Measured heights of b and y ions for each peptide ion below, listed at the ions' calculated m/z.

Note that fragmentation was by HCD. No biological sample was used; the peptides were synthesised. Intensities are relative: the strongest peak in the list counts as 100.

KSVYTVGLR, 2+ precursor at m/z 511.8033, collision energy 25
mz=175.12, int=10, annotation=y1+
mz=216.13, int=19, annotation=b2+
mz=315.20, int=13, annotation=b3+
mz=345.22, int=12, annotation=y3+
mz=444.29, int=10, annotation=y4+
mz=478.27, int=7, annotation=b4+
mz=545.34, int=31, annotation=y5+
mz=579.31, int=1, annotation=b5+
mz=678.38, int=3, annotation=b6+
mz=708.40, int=40, annotation=y6+
mz=807.47, int=36, annotation=y7+
mz=848.49, int=3, annotation=b8+
mz=894.50, int=100, annotation=y8+

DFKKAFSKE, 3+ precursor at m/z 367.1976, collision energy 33
mz=148.06, int=17, annotation=y1+
mz=263.10, int=9, annotation=b2+
mz=276.16, int=56, annotation=y2+
mz=355.20, int=22, annotation=y6++
mz=363.19, int=30, annotation=y3+
mz=391.20, int=7, annotation=b3+
mz=419.25, int=39, annotation=y7++
mz=492.78, int=6, annotation=y8++
mz=510.26, int=12, annotation=y4+
mz=581.29, int=23, annotation=y5+
mz=709.39, int=100, annotation=y6+
mz=837.48, int=8, annotation=y7+

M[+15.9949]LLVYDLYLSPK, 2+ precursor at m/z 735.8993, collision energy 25
mz=147.11, int=2, annotation=y1+
mz=244.17, int=13, annotation=y2+
mz=261.13, int=69, annotation=b2+
mz=331.20, int=21, annotation=y3+
mz=374.21, int=100, annotation=b3+
mz=444.28, int=5, annotation=y4+
mz=473.28, int=31, annotation=b4+
mz=605.84, int=2, annotation=y10++
mz=607.34, int=7, annotation=y5+
mz=636.34, int=4, annotation=b5+
mz=720.43, int=8, annotation=y6+
mz=751.37, int=2, annotation=b6+
mz=835.46, int=21, annotation=y7+
mz=864.45, int=3, annotation=b7+
mz=998.52, int=96, annotation=y8+
mz=1027.52, int=3, annotation=b8+
mz=1097.59, int=88, annotation=y9+
mz=1140.60, int=3, annotation=b9+
mz=1210.67, int=63, annotation=y10+
mz=1227.63, int=2, annotation=b10+
mz=1323.76, int=3, annotation=y11+

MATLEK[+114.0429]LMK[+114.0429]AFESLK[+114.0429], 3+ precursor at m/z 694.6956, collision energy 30
mz=203.08, int=36, annotation=b2+
mz=261.16, int=100, annotation=y1+
mz=304.13, int=26, annotation=b3+
mz=374.24, int=23, annotation=y2+
mz=461.27, int=27, annotation=y3+
mz=590.31, int=11, annotation=y4+
mz=591.30, int=10, annotation=y8++
mz=768.91, int=10, annotation=y10++
mz=808.42, int=26, annotation=y6+
mz=833.44, int=14, annotation=y11++
mz=889.98, int=9, annotation=y12++
mz=901.48, int=12, annotation=b7+
mz=940.50, int=18, annotation=y13++
mz=976.02, int=21, annotation=y14++
mz=1032.52, int=12, annotation=b8+
mz=1050.56, int=13, annotation=y7+
mz=1181.60, int=13, annotation=y8+

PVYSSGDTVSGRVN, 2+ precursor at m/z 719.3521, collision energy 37
mz=133.06, int=6, annotation=y1+
mz=197.13, int=100, annotation=b2+
mz=360.19, int=15, annotation=b3+
mz=388.23, int=3, annotation=y3+
mz=445.25, int=8, annotation=y4+
mz=447.22, int=6, annotation=b4+
mz=532.28, int=24, annotation=y5+
mz=631.35, int=15, annotation=y6+
mz=732.40, int=60, annotation=y7+
mz=847.43, int=11, annotation=y8+
mz=904.45, int=32, annotation=y9+
mz=991.48, int=39, annotation=y10+
mz=1078.51, int=66, annotation=y11+
mz=1241.58, int=74, annotation=y12+
mz=1340.64, int=9, annotation=y13+

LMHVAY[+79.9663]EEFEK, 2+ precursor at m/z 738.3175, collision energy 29
mz=147.11, int=10, annotation=y1+
mz=245.13, int=2, annotation=b2+
mz=276.16, int=4, annotation=y2+
mz=382.19, int=40, annotation=b3+
mz=423.22, int=6, annotation=y3+
mz=481.26, int=13, annotation=b4+
mz=616.26, int=100, annotation=y9++
mz=681.78, int=14, annotation=y10++
mz=795.33, int=3, annotation=b6+
mz=924.34, int=16, annotation=y6+
mz=995.38, int=51, annotation=y7+
mz=1053.41, int=9, annotation=b8+
mz=1094.44, int=38, annotation=y8+
mz=1231.50, int=12, annotation=y9+
mz=1329.52, int=8, annotation=b10+

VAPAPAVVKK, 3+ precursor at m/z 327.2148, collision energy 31
mz=147.11, int=28, annotation=y1+
mz=171.11, int=49, annotation=b2+
mz=187.64, int=3, annotation=y3++
mz=268.17, int=74, annotation=b3+
mz=275.21, int=39, annotation=y2+
mz=321.22, int=84, annotation=y6++
mz=339.20, int=14, annotation=b4+
mz=356.74, int=12, annotation=y7++
mz=374.28, int=33, annotation=y3+
mz=405.27, int=14, annotation=y8++
mz=436.26, int=14, annotation=b5+
mz=440.78, int=1, annotation=y9++
mz=473.34, int=22, annotation=y4+
mz=507.29, int=1, annotation=b6+
mz=544.38, int=33, annotation=y5+
mz=641.43, int=100, annotation=y6+
mz=712.47, int=30, annotation=y7+
mz=809.52, int=2, annotation=y8+

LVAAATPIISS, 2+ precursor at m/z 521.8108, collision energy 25
mz=106.05, int=20, annotation=y1+
mz=193.08, int=100, annotation=y2+
mz=213.16, int=45, annotation=b2+
mz=284.20, int=12, annotation=b3+
mz=306.17, int=13, annotation=y3+
mz=355.23, int=11, annotation=b4+
mz=426.27, int=19, annotation=b5+
mz=516.30, int=23, annotation=y5+
mz=527.32, int=25, annotation=b6+
mz=617.35, int=9, annotation=y6+
mz=624.37, int=8, annotation=b7+
mz=688.39, int=1, annotation=y7+
mz=737.46, int=34, annotation=b8+
mz=759.42, int=1, annotation=y8+
mz=830.46, int=8, annotation=y9+
mz=850.54, int=12, annotation=b9+

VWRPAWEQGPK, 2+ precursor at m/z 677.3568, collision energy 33
mz=147.11, int=36, annotation=y1+
mz=244.17, int=100, annotation=y2+
mz=286.15, int=16, annotation=b2+
mz=301.19, int=88, annotation=y3+
mz=429.25, int=38, annotation=y4+
mz=442.26, int=78, annotation=b3+
mz=456.73, int=4, annotation=y8++
mz=463.24, int=9, annotation=b7++
mz=527.27, int=3, annotation=b8++
mz=534.78, int=7, annotation=y9++
mz=539.31, int=3, annotation=b4+
mz=555.78, int=12, annotation=b9++
mz=558.29, int=19, annotation=y5+
mz=610.35, int=16, annotation=b5+
mz=627.82, int=15, annotation=y10++
mz=744.37, int=10, annotation=y6+
mz=796.43, int=28, annotation=b6+
mz=815.40, int=5, annotation=y7+
mz=912.46, int=87, annotation=y8+
mz=925.47, int=89, annotation=b7+
mz=1053.53, int=52, annotation=b8+
mz=1068.56, int=12, annotation=y9+
mz=1110.55, int=81, annotation=b9+
mz=1207.60, int=4, annotation=b10+

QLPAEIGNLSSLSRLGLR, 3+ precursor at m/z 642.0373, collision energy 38
mz=175.12, int=19, annotation=y1+
mz=242.15, int=9, annotation=b2+
mz=288.20, int=2, annotation=y2+
mz=339.20, int=2, annotation=b3+
mz=345.22, int=3, annotation=y3+
mz=451.28, int=2, annotation=y8++
mz=458.31, int=4, annotation=y4+
mz=494.80, int=3, annotation=y9++
mz=551.34, int=4, annotation=y10++
mz=608.36, int=3, annotation=y11++
mz=636.87, int=38, annotation=y12++
mz=693.41, int=36, annotation=y13++
mz=757.94, int=28, annotation=y14++
mz=793.45, int=36, annotation=y15++
mz=841.98, int=100, annotation=y16++
mz=898.52, int=2, annotation=y17++
mz=901.56, int=4, annotation=y8+
mz=988.59, int=2, annotation=y9+
mz=1272.74, int=2, annotation=y12+

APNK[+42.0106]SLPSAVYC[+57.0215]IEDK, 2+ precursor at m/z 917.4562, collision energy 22
mz=147.11, int=4, annotation=y1+
mz=262.14, int=5, annotation=y2+
mz=391.18, int=7, annotation=y3+
mz=453.25, int=18, annotation=b4+
mz=504.27, int=2, annotation=y4+
mz=540.28, int=12, annotation=b5+
mz=653.36, int=46, annotation=b6+
mz=664.30, int=6, annotation=y5+
mz=750.41, int=1, annotation=b7+
mz=827.36, int=10, annotation=y6+
mz=833.41, int=15, annotation=y14++
mz=881.94, int=19, annotation=y15++
mz=926.43, int=5, annotation=y7+
mz=997.47, int=4, annotation=y8+
mz=1007.55, int=9, annotation=b10+
mz=1170.62, int=5, annotation=b11+
mz=1181.55, int=100, annotation=y10+
mz=1294.63, int=14, annotation=y11+
mz=1381.67, int=22, annotation=y12+
mz=1443.73, int=2, annotation=b13+
mz=1551.77, int=5, annotation=y13+
mz=1572.77, int=2, annotation=b14+
mz=1687.80, int=1, annotation=b15+

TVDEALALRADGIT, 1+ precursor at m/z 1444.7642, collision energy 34
mz=201.12, int=2, annotation=b2+
mz=316.15, int=6, annotation=b3+
mz=445.19, int=6, annotation=b4+
mz=516.23, int=12, annotation=b5+
mz=629.31, int=8, annotation=b6+
mz=632.34, int=5, annotation=y6+
mz=700.35, int=10, annotation=b7+
mz=745.42, int=4, annotation=y7+
mz=813.44, int=3, annotation=b8+
mz=816.46, int=4, annotation=y8+
mz=929.54, int=5, annotation=y9+
mz=969.54, int=19, annotation=b9+
mz=1000.58, int=28, annotation=y10+
mz=1040.57, int=4, annotation=b10+
mz=1129.62, int=74, annotation=y11+
mz=1155.60, int=100, annotation=b11+
mz=1212.62, int=8, annotation=b12+
mz=1244.65, int=2, annotation=y12+
mz=1325.71, int=13, annotation=b13+
mz=1343.72, int=29, annotation=y13+